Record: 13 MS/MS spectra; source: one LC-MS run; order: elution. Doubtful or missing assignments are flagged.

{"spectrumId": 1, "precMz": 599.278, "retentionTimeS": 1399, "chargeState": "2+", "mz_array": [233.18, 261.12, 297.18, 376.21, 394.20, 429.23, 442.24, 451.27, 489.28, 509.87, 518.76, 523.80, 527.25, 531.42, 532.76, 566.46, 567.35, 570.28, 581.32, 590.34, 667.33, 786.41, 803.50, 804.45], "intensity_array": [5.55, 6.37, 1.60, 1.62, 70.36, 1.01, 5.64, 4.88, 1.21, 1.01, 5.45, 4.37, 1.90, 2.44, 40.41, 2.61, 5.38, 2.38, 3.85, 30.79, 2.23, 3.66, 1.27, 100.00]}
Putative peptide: [TMT6plex]-ATEDGTPYD
P(correct): 0.70
Close rivals: -
Annotated peaks: [(297.18, "y2+"), (376.21, "y3-H2O+"), (394.20, "y3+"), (531.42, "b3+"), (590.34, "prec-H2O++"), (667.33, "y6+"), (786.41, "b6-H2O+"), (804.45, "b6+")]

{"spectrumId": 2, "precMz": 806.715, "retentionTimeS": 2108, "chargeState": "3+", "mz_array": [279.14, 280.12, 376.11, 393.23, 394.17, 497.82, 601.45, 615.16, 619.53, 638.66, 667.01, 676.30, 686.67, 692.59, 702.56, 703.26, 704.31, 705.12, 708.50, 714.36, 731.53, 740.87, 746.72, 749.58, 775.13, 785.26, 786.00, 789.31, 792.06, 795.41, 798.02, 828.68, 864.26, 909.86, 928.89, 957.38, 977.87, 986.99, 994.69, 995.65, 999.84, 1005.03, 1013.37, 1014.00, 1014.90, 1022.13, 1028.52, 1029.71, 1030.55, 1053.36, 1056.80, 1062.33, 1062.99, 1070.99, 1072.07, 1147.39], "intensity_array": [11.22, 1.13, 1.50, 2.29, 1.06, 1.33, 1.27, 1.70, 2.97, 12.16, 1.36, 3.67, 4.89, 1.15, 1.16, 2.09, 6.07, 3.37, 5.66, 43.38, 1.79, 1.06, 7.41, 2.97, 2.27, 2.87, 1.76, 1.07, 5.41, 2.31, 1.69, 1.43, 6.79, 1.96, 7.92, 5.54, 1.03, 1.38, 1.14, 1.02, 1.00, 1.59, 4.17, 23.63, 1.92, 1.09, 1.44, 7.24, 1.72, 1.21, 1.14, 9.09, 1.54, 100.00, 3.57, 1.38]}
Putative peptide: [TMT6plex]-TGSGGPGNHPHGPDASAEGLNPY
P(correct): 0.99
Close rivals: -
Monoisotopic mass: 2417.1199 Da | Matched intensity: 54% | Cleavages seen: 5 of 22
Annotated peaks: [(279.14, "y2+"), (393.23, "y3+"), (638.66, "b19+++"), (714.36, "b21+++"), (749.58, "b14++"), (864.26, "b17++"), (1070.99, "b21++")]

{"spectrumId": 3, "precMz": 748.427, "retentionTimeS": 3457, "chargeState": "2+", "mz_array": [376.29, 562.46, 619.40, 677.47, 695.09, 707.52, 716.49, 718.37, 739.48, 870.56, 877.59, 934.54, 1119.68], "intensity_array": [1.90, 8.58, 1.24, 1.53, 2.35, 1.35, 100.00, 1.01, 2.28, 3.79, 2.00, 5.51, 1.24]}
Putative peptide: [TMT6plex]-M[Oxidation]LETVDSVK[TMT6plex]
P(correct): 0.90
Close rivals: -
Monoisotopic mass: 1494.8369 Da | Matched intensity: 18% | Cleavages seen: 5 of 8
Annotated peaks: [(376.29, "y1+"), (562.46, "y3+"), (619.40, "b3+"), (677.47, "y4+"), (739.48, "prec-H2O++"), (877.59, "y6+"), (934.54, "b6+"), (1119.68, "y8+")]

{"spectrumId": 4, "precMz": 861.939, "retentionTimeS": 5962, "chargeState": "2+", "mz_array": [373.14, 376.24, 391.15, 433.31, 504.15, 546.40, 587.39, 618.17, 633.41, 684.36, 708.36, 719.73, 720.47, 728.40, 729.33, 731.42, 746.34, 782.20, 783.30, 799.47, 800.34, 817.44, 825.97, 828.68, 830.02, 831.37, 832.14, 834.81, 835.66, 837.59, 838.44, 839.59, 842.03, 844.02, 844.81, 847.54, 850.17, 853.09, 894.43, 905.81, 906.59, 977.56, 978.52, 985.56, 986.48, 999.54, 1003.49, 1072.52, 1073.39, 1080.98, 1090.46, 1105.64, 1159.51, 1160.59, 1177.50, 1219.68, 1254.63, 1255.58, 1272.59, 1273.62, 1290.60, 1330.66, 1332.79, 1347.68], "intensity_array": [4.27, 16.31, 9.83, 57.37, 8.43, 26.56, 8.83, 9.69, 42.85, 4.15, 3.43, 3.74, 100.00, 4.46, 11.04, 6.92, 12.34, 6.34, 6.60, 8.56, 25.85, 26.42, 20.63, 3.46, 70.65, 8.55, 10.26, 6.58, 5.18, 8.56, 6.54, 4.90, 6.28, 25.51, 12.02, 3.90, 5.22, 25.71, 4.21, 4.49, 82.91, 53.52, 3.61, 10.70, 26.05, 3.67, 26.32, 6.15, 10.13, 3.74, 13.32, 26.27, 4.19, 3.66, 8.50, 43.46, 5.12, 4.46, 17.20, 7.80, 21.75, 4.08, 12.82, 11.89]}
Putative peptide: C[Carbamidomethyl]TELNQAWSSLGK[TMT6plex]
P(correct): 0.99
Close rivals: -
Monoisotopic mass: 1721.8610 Da | Matched intensity: 73% | Cleavages seen: 11 of 12
Annotated peaks: [(373.14, "b3-H2O+"), (376.24, "y1+"), (391.15, "b3+"), (433.31, "y2+"), (504.15, "b4+"), (546.40, "y3+"), (618.17, "b5+"), (633.41, "y4+"), (720.47, "y5+"), (728.40, "b6-H2O+"), (729.33, "b6-NH3+"), (731.42, "y11++"), (746.34, "b6+"), (800.34, "b7-NH3+"), (817.44, "b7+"), (853.09, "prec-H2O++"), (906.59, "y6+"), (977.56, "y7+"), (978.52, "y7+ 13C"), (986.48, "b8-NH3+"), (1003.49, "b8+"), (1072.52, "b9-H2O+"), (1073.39, "b9-NH3+"), (1090.46, "b9+"), (1105.64, "y8+"), (1159.51, "b10-H2O+"), (1177.50, "b10+"), (1219.68, "y9+"), (1272.59, "b11-H2O+"), (1290.60, "b11+"), (1330.66, "b12-NH3+"), (1332.79, "y10+"), (1347.68, "b12+")]

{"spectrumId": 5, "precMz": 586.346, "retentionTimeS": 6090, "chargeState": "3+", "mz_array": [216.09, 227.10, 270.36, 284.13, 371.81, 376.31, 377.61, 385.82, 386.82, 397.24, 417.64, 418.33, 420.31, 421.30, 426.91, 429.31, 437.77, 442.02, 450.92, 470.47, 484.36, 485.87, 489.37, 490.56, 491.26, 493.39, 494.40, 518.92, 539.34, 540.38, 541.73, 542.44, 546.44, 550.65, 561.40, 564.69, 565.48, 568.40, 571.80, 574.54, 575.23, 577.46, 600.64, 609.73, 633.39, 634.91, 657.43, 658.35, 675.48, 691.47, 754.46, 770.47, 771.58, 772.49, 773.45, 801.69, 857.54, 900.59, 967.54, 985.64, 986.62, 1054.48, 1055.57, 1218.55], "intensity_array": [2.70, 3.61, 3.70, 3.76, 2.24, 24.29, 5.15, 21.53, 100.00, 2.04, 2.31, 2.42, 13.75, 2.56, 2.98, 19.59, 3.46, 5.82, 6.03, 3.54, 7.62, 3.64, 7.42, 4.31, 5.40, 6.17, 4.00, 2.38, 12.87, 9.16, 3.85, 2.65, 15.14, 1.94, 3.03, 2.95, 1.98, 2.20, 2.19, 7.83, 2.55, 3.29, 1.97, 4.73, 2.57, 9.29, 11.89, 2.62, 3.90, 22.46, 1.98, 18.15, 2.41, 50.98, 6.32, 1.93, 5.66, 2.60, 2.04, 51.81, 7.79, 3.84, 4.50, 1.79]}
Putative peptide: [TMT6plex]-ALQDLSQPEGLK[TMT6plex]
P(correct): 0.99
Close rivals: -
Monoisotopic mass: 1756.0136 Da | Matched intensity: 74% | Cleavages seen: 8 of 11
Annotated peaks: [(376.31, "y1+"), (385.82, "b5++"), (386.82, "y5++"), (420.31, "b6-H2O++"), (429.31, "b6++"), (450.92, "y6++"), (484.36, "b7-H2O++"), (489.37, "y2+"), (493.39, "b7++"), (546.44, "y3+"), (634.91, "b10++"), (657.43, "b4+"), (658.35, "b4+ 13C"), (675.48, "y4+"), (691.47, "b11++"), (770.47, "b5+"), (771.58, "b5+ 13C"), (772.49, "y5+"), (773.45, "y5+ 13C"), (857.54, "b6+"), (900.59, "y6+"), (967.54, "b7-H2O+"), (985.64, "b7+"), (986.62, "b7+ 13C")]

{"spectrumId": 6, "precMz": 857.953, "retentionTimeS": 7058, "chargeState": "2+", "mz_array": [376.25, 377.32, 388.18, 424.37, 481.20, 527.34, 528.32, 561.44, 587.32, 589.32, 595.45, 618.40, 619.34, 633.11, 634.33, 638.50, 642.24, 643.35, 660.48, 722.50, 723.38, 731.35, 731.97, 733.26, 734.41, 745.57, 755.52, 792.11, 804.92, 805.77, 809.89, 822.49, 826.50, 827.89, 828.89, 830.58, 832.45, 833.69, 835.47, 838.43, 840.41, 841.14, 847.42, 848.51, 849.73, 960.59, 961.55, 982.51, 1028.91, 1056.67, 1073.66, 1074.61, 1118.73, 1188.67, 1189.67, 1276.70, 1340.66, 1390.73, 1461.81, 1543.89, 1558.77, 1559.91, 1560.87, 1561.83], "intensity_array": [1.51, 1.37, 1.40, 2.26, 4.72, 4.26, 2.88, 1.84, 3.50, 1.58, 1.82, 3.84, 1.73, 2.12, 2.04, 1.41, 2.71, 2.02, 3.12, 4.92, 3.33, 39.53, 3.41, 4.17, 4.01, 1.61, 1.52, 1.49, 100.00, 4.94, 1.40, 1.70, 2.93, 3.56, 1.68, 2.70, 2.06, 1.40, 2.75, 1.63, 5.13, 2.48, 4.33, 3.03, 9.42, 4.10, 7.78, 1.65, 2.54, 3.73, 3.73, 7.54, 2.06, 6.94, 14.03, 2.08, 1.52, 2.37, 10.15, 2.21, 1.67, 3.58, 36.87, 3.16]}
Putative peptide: [TMT6plex]-FEQVNLLDSNAVH
P(correct): 0.90
Close rivals: -
Monoisotopic mass: 1713.8889 Da | Matched intensity: 13% | Cleavages seen: 6 of 12
Annotated peaks: [(527.34, "y5+"), (634.33, "b3+"), (642.24, "y6+"), (830.58, "b5-NH3+"), (847.42, "b5+"), (848.51, "b5+ 13C"), (849.73, "prec-NH3++"), (960.59, "b6+"), (1056.67, "b7-NH3+"), (1073.66, "b7+"), (1188.67, "b8+"), (1559.91, "b12+")]

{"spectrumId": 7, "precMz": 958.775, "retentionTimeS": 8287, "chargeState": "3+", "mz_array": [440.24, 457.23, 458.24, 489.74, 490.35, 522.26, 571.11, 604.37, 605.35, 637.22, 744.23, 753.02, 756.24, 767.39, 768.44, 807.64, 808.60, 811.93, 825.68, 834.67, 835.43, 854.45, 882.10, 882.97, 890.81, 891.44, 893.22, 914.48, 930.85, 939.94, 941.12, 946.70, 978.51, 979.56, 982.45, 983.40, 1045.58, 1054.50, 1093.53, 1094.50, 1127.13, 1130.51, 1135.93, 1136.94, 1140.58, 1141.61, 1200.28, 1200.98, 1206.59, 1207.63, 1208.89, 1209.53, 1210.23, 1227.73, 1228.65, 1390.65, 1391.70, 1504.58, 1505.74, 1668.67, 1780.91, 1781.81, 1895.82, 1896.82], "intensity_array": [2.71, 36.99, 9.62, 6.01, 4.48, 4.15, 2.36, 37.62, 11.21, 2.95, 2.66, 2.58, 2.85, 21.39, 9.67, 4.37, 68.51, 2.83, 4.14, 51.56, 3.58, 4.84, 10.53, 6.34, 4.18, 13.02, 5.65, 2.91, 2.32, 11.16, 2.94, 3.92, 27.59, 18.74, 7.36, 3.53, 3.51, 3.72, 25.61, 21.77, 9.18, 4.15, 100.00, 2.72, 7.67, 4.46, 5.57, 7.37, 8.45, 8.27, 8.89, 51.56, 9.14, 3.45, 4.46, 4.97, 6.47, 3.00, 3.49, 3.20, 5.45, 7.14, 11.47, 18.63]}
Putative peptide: [TMT6plex]-DYC[Carbamidomethyl]VSQGTSYN[Deamidated]YLDPNYFPANR
P(correct): 0.35
Close rivals: [TMT6plex]-DYC[Carbamidomethyl]VSQGTSYNYLDPNYFPANR at M+1 - 0.30; [TMT6plex]-DYC[Carbamidomethyl]VSQ[Deamidated]GTSYNYLDPNYFPANR - 0.20
Annotated peaks (first sequence): [(440.24, "y4-NH3+"), (457.23, "y4+"), (458.24, "y4+ 13C"), (489.74, "y8++"), (604.37, "y5+"), (605.35, "y5+ 13C"), (767.39, "y6+ or b4+"), (834.67, "b12++"), (854.45, "b5+"), (891.44, "b13++"), (939.94, "b14-H2O++"), (978.51, "y8+"), (979.56, "y8+ 13C"), (982.45, "b6+"), (983.40, "b6+ 13C"), (1093.53, "y9+"), (1094.50, "y9+ 13C"), (1127.13, "b17-H2O++"), (1135.93, "b17++"), (1140.58, "b8+"), (1141.61, "b8+ 13C"), (1206.59, "y10+"), (1209.53, "b18++ or b9-H2O+"), (1390.65, "b10+"), (1505.74, "b11+"), (1668.67, "b12+"), (1781.81, "b13+"), (1896.82, "b14+")]

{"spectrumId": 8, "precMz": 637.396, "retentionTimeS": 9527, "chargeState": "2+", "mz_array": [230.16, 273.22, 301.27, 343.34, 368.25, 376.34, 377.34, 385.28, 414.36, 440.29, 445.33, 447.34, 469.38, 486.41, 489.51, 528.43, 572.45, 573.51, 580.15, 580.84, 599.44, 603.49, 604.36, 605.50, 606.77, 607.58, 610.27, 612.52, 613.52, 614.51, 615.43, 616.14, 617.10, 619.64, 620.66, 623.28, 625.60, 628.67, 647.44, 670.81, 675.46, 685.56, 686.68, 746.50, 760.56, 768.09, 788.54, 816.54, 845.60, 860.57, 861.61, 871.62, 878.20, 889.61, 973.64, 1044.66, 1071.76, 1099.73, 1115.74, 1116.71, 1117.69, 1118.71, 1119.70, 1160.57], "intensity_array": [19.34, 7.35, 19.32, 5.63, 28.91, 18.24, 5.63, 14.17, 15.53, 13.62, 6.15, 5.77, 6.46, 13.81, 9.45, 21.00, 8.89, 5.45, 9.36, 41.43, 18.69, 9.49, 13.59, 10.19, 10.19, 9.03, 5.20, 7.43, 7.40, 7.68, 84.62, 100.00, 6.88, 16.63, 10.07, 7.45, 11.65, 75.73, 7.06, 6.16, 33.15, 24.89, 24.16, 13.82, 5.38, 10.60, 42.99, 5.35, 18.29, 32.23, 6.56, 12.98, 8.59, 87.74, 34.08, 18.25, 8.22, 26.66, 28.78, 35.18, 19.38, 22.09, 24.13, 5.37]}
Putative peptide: [TMT6plex]-ALNFLTPLR
P(correct): 0.99
Close rivals: -
Monoisotopic mass: 1272.7757 Da | Matched intensity: 42% | Cleavages seen: 7 of 8
Annotated peaks: [(273.22, "a1+"), (301.27, "b1+"), (368.25, "y3-NH3+"), (385.28, "y3+"), (414.36, "b2+"), (469.38, "y4-NH3+"), (486.41, "y4+"), (528.43, "b3+"), (599.44, "y5+"), (628.67, "prec-H2O++"), (647.44, "a4+"), (675.46, "b4+"), (746.50, "y6+"), (760.56, "a5+"), (788.54, "b5+"), (860.57, "y7+"), (871.62, "b6-H2O+"), (889.61, "b6+"), (973.64, "y8+"), (1071.76, "a8+"), (1099.73, "b8+")]

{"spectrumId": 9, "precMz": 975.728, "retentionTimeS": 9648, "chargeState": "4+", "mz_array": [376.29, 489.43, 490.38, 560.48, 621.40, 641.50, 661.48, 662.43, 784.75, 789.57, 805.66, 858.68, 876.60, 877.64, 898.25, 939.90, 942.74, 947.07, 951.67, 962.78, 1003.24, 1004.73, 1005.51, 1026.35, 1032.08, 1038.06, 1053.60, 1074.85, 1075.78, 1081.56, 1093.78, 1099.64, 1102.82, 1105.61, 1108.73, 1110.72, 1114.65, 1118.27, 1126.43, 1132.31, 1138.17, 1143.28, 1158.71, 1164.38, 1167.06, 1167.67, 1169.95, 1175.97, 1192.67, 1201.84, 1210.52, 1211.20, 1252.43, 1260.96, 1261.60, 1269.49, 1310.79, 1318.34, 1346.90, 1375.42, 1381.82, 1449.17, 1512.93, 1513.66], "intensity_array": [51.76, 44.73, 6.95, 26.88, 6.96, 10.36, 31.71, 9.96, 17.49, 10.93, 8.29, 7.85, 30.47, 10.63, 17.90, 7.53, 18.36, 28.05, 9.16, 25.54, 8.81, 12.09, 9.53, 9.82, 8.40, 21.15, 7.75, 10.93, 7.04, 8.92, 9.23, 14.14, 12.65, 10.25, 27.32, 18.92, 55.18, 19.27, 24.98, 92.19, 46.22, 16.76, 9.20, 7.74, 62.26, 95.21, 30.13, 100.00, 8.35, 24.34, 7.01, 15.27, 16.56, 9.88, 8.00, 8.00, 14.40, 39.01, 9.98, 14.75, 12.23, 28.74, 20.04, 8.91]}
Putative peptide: unidentified

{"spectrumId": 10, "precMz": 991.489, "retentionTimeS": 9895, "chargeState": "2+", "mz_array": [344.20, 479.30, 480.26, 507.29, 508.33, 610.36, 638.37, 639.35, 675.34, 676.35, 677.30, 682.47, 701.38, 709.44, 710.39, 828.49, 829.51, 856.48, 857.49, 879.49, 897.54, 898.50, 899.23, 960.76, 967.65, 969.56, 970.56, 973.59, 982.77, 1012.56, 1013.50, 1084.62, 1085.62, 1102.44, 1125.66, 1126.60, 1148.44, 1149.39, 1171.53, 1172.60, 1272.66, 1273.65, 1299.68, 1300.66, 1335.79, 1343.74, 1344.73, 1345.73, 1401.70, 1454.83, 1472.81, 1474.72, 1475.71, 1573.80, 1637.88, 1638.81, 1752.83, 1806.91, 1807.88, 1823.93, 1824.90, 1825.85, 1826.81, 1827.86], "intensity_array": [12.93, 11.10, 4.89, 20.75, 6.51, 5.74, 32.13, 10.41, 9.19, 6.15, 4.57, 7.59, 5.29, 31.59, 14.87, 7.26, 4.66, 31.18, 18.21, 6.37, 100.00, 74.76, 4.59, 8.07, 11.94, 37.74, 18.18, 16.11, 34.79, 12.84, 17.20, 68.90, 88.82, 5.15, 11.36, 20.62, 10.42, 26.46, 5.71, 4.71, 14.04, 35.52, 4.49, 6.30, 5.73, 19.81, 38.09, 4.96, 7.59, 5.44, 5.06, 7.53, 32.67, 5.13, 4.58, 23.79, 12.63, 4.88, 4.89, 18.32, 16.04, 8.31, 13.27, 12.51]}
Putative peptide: [TMT6plex]-NYMAFLDSQ[Deamidated]TATFSR
P(correct): 0.60
Close rivals: [TMT6plex]-NYMAFLDSQTATFSR at M+1 - 0.30
Annotated peaks (first sequence): [(344.20, "b1+"), (479.30, "a2+"), (507.29, "b2+"), (508.33, "b2+ 13C"), (610.36, "a3+"), (638.37, "b3+"), (639.35, "b3+ 13C"), (682.47, "y6+"), (709.44, "b4+"), (710.39, "b4+ 13C"), (828.49, "a5+"), (856.48, "b5+"), (857.49, "b5+ 13C"), (898.50, "y8+"), (969.56, "b6+"), (970.56, "b6+ 13C"), (982.77, "prec-H2O++"), (1013.50, "y9+"), (1084.62, "b7+"), (1126.60, "y10+"), (1171.53, "b8+"), (1172.60, "b8+ 13C"), (1272.66, "a9+"), (1273.65, "y11+"), (1300.66, "b9+"), (1344.73, "y12+"), (1345.73, "y12+ 13C"), (1401.70, "b10+"), (1454.83, "b11-H2O+"), (1472.81, "b11+"), (1475.71, "y13+"), (1573.80, "b12+"), (1638.81, "y14+"), (1807.88, "b14+")]

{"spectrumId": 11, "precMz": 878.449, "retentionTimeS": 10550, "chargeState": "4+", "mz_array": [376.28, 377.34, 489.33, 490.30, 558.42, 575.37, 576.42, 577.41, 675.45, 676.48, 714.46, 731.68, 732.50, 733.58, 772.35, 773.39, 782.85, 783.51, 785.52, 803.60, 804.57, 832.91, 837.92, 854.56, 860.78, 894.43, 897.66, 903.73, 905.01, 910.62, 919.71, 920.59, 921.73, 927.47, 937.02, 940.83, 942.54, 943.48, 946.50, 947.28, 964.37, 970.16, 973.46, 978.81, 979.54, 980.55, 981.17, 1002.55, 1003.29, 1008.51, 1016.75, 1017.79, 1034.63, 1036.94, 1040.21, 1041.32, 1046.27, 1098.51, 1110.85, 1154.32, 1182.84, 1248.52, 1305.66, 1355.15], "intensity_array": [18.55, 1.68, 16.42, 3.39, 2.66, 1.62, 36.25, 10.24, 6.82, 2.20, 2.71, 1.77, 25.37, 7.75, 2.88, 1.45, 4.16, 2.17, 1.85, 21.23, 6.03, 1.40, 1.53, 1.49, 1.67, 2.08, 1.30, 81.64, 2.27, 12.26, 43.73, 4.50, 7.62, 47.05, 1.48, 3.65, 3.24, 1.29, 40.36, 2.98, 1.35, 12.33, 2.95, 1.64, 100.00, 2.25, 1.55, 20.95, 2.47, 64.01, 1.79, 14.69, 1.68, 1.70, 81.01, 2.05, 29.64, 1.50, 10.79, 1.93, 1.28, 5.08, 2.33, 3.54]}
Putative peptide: [TMT6plex]-SC[Carbamidomethyl]HGWVLGEHGDSSVPVWSGMNVAGVSLK[TMT6plex]
P(correct): 0.99
Close rivals: -
Monoisotopic mass: 3509.7590 Da | Matched intensity: 78% | Cleavages seen: 10 of 28
Annotated peaks: [(376.28, "y1+"), (377.34, "y1+ 13C"), (489.33, "y2+"), (490.30, "y2+ 13C"), (558.42, "y3-H2O+"), (576.42, "y3+"), (577.41, "y3+ 13C"), (675.45, "y4+"), (676.48, "y4+ 13C"), (714.46, "y5-H2O+"), (732.50, "y5+"), (733.58, "y5+ 13C"), (782.85, "b12++"), (803.60, "y6+"), (804.57, "y6+ 13C"), (903.73, "b23+++"), (910.62, "b15-H2O++"), (919.71, "b15++"), (927.47, "b24+++"), (946.50, "b25+++"), (979.54, "b26+++"), (1002.55, "b27-H2O+++ or b27-NH3+++"), (1008.51, "b27+++ or b17-H2O++"), (1017.79, "b17++"), (1046.27, "b28+++"), (1110.85, "b18++")]

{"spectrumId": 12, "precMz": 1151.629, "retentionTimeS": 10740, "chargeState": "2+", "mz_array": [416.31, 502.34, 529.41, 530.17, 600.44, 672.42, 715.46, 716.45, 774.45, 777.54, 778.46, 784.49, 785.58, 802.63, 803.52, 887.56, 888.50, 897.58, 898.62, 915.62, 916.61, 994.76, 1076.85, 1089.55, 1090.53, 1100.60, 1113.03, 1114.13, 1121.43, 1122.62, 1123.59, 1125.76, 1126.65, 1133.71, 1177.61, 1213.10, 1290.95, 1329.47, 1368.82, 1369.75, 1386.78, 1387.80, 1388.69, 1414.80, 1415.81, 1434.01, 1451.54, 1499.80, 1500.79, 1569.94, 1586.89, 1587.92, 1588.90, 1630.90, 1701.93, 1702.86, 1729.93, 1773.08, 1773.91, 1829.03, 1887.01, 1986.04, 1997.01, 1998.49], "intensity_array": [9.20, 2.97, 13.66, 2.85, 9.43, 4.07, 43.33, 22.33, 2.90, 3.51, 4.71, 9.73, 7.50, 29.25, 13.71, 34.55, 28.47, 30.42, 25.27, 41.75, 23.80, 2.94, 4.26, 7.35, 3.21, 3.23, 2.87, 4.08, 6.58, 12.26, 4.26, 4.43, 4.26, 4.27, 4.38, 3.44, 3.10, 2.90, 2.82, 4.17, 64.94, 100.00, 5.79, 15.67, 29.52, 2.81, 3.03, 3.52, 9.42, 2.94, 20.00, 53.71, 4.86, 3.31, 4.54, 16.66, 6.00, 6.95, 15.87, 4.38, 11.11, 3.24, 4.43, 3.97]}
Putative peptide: [TMT6plex]-SVIADSIPLSSDGSAVVADLR at M+1
P(correct): 0.99
Close rivals: -
Monoisotopic mass: 2300.2426 Da | Matched intensity: 51% | Cleavages seen: 10 of 20
Annotated peaks: [(416.31, "b2+"), (529.41, "b3+"), (600.44, "b4+"), (672.42, "y6+"), (715.46, "b5+"), (716.45, "b5+ 13C"), (774.45, "a6+"), (784.49, "b6-H2O+"), (802.63, "b6+"), (803.52, "b6+ 13C"), (887.56, "y9+"), (897.58, "b7-H2O+"), (915.62, "b7+"), (916.61, "b7+ 13C"), (994.76, "b8-H2O+"), (1089.55, "y11+"), (1090.53, "y11+ 13C"), (1125.76, "b9+"), (1368.82, "y14-H2O+"), (1369.75, "y14-NH3+"), (1386.78, "y14+"), (1414.80, "b12+"), (1499.80, "y15+"), (1569.94, "y16-NH3+"), (1586.89, "y16+"), (1701.93, "y17+"), (1773.08, "y18+"), (1986.04, "a19+")]

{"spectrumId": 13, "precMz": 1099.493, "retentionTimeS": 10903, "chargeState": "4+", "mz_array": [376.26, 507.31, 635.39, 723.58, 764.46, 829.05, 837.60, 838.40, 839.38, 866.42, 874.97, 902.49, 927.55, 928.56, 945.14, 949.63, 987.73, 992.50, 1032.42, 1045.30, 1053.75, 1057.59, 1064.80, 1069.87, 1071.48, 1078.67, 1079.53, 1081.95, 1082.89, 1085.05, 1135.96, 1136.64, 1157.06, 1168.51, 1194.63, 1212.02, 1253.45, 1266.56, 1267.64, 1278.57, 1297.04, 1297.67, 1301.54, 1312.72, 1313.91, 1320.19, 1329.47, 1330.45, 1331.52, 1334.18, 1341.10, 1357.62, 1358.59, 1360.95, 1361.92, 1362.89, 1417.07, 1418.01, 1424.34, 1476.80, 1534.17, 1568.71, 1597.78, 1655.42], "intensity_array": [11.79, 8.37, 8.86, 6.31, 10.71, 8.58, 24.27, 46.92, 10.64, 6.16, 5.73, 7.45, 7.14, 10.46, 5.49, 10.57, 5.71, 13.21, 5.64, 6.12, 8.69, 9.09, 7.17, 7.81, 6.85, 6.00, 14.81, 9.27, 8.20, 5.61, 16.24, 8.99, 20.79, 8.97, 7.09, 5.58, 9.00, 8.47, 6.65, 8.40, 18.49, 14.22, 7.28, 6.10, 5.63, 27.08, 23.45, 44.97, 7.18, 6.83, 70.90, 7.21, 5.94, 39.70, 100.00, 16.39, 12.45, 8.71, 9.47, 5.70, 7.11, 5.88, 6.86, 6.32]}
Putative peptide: [TMT6plex]-VDEYYIEDTPIYGNLDDM[Oxidation]ISEPMDENC[Carbamidomethyl]YEQMK[TMT6plex] at M+1
P(correct): 0.80
Close rivals: [TMT6plex]-VDEYYIEDTPIYGN[Deamidated]LDDM[Oxidation]ISEPMDENC[Carbamidomethyl]YEQMK[TMT6plex] - 0.05
Annotated peaks (first sequence): [(376.26, "y1+"), (507.31, "y2+"), (635.39, "y3+"), (723.58, "y9++"), (764.46, "y4+"), (837.60, "y11++"), (927.55, "y5+"), (1253.45, "b19++"), (1297.04, "b20++"), (1330.45, "y8+"), (1331.52, "y8+ 13C"), (1357.62, "b9+"), (1358.59, "b9+ 13C"), (1360.95, "b21++")]

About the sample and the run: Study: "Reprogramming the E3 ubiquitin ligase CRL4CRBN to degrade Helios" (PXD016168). Material from Homo sapiens was analysed. Conditions of this sample: run type: fraction series; strain: Jurkat; material: cells; health: T-cell acute lymphoblastic leukemia cell line; time: 4 hours; tmt channels: vehicle (DMSO) x3, ALV1 1 µM, ALV2 1 µM; fraction: 8. Peptides were generated by digestion with trypsin. Spectra were recorded on Orbitrap Fusion Lumos using CID fragmentation. Fragment m/z values are accurate only to about 0.5.